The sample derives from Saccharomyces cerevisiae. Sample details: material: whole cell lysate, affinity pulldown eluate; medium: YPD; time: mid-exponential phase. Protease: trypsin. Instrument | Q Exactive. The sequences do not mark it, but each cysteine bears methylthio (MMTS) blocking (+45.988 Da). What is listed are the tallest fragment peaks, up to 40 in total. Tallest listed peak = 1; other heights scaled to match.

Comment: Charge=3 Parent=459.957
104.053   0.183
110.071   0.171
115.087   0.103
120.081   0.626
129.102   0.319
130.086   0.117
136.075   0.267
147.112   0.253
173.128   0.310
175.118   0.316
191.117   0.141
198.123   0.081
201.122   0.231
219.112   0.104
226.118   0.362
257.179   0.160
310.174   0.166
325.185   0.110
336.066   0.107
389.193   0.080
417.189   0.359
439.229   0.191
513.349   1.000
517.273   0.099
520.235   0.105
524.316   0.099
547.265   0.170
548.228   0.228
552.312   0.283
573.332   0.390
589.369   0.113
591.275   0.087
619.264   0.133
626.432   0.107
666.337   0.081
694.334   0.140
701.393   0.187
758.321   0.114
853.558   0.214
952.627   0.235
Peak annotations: {"y4": 513.349, "y1": 175.118, "a2": 173.128, "int PQVNL": 552.312, "y8": 952.627, "b2": 201.122, "y7": 853.558, "int PQVN": 439.229, "y4(2+)": 257.179, "y10(2+)": 589.369, "int PQV": 325.185, "y5": 626.432}
Leading candidate: LSPQVNLLPIKR
Match confidence: very strong
Explained intensity: 38%
Bond coverage: 6 of 11
Order not shown by the fragments: L1-S2, P3-Q4, N6-L7, P9-K11